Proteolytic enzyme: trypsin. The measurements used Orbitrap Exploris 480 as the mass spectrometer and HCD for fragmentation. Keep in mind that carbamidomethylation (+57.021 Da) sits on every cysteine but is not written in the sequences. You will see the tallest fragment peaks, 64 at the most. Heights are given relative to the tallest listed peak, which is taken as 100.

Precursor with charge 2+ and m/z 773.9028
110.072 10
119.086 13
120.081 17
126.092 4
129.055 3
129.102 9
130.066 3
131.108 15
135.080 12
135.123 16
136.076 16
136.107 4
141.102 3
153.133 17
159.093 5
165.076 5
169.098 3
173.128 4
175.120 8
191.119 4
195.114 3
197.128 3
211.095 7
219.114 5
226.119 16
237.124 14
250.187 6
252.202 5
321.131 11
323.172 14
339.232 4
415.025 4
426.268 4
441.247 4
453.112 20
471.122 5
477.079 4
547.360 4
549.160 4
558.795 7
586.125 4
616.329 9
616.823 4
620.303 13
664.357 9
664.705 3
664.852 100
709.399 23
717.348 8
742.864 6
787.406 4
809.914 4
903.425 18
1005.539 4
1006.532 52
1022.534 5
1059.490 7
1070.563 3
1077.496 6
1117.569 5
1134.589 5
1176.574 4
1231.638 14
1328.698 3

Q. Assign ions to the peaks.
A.
153.133	y1 +K[Label:13C(6)]
252.202	y2 +V
339.232	y3 +S
426.268	y4 +S
709.399	y6 +PW
1006.532	y9 +PAE
1134.589	y10 +Q
1231.638	y11 +P
616.329	y11^2
1328.698	y12 +P
664.852	y12^2
219.114	b2 +FA
135.123	y1-H2O
136.107	y1-NH3
1117.569	y10-NH3
558.795	y10-H2O^2
191.119	a2
141.102	internal AP-CO
169.098	internal AP
195.114	internal PP
226.119	internal PQ
323.172	internal PPQ
620.303	internal PPQPAE
120.081	F immonium
159.093	W immonium

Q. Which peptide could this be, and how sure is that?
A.
- FAPPQPAEPWSSVK[Label:13C(6)] (high)

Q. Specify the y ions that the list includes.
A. y1, y2, y3, y4, y6, y9, y10, y11 and y12.

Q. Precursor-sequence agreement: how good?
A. Compared with the calculated m/z (773.9034), the error amounts to -0.8 ppm.

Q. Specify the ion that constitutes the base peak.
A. m/z: 664.852 | Ion: y12^2 | Description: the last 12 residues (PPQPAEPWSSVK), charge 2+